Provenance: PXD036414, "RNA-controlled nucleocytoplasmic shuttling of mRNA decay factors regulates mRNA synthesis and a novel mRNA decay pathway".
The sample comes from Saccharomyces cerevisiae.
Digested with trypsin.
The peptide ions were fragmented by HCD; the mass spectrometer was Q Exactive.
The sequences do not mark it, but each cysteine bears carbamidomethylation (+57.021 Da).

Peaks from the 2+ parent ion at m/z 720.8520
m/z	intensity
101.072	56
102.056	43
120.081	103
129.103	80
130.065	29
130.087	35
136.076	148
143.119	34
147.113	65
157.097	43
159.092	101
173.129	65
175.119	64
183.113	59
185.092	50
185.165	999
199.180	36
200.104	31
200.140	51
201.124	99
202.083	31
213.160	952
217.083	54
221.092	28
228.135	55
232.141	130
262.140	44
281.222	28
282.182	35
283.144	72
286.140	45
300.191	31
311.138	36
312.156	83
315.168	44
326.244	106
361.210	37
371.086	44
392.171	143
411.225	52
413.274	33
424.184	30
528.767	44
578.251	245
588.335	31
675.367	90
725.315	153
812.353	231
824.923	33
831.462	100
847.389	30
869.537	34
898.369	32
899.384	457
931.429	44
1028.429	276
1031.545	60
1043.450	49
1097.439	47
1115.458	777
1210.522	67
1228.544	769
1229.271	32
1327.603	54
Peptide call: IVLSESSFWCGR, 0.99
PTMs: only the fixed ones; Formula: C64H97N17O19S; Matched intensity: 77%; Backbone bonds with an ion: 11 of 11; Protein match: RNA polymerase-associated protein CTR9 (CTR9, P89105); Location: 335-346; Protein's organism: Saccharomyces cerevisiae; Neutral mass: 1439.689 Da; Residues the ladder does not order: none
Assigned peaks: a2 at 185.165; b2 at 213.160; y9 at 1115.458; y10 at 1228.544; y7 at 899.384; y8 at 1028.429; y4 at 578.251; y6 at 812.353; y5 at 725.315; y3 at 392.171; y2 at 232.141; b3 at 326.244; Imm-F at 120.081; Imm-W at 159.092; int LS at 201.124; y10-18 at 1210.522; int LS-28 at 173.129; y1 at 175.119; int LS-18 at 183.113; y11 at 1327.603; int SE at 217.083; y9-18 at 1097.439; Imm-E at 102.056; int VLS-18 at 282.182; b4 at 413.274; int VLS at 300.191
Likely co-fragmented peptide: YFSESDSVLVAQGVSGAVVDK/3 at m/z 719.70, with y1 at 147.113; y2 at 262.140; b2 at 311.138; y3 at 361.210; y6 at 588.335; y7 at 675.367; y9 at 831.462